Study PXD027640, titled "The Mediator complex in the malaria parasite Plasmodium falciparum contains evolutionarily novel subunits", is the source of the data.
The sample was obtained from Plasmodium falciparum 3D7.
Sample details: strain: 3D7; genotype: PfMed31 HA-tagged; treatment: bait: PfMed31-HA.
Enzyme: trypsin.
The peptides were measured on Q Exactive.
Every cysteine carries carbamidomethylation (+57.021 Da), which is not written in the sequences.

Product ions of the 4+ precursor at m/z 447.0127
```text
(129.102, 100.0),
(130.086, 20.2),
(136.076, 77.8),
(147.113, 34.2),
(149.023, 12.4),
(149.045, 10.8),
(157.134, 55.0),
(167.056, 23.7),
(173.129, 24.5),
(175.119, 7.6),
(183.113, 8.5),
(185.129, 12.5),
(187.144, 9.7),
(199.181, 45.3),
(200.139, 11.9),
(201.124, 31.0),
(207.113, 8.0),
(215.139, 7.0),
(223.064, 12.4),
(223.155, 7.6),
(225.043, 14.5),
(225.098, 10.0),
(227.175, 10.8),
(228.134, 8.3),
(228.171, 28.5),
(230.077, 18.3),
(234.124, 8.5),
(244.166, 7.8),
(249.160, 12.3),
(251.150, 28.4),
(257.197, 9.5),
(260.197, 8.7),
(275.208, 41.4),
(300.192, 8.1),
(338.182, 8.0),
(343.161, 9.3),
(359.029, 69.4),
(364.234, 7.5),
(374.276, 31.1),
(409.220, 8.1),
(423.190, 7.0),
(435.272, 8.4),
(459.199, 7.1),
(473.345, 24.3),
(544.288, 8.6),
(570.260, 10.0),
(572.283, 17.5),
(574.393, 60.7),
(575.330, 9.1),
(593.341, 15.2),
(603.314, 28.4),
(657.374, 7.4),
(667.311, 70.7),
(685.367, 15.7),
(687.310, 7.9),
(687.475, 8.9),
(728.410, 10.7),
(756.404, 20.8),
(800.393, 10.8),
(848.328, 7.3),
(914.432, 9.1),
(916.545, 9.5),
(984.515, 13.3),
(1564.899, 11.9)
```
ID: ALLHSAYLDNITVVKK 0.99
Elemental formula: C82H137N21O23; Theoretical neutral mass: 1784.0196 Da; Error: +1.2 ppm; Explained intensity: 48%; Cleavages seen: 12 of 15; Protein: PHAX domain-containing protein, putative (PF3D7_1021900, Q8IJI4); Taxon: Plasmodium falciparum; Stretches of unproven order: A1-L2, L3-H4, S5-A6
What each peak is: 129.102: y1-H2O | 130.086: y1-NH3 | 136.076: imm(Y) | 147.113: y1 | 157.134: a2 | 185.129: b2 | 257.197: y2-H2O | 275.208: y2 | 300.192: int TVV | 338.182: int LHS | 343.161: int LDN | 364.234: int LLH | 374.276: y3 | 409.220: int LHSA | 435.272: b4 | 459.199: int HSAY | 473.345: y4 | 574.393: y5 | 575.330: b6-H2O | 593.341: b6 | 687.475: y6 | 728.410: a7 | 756.404: b7 | 916.545: y8 | 984.515: b9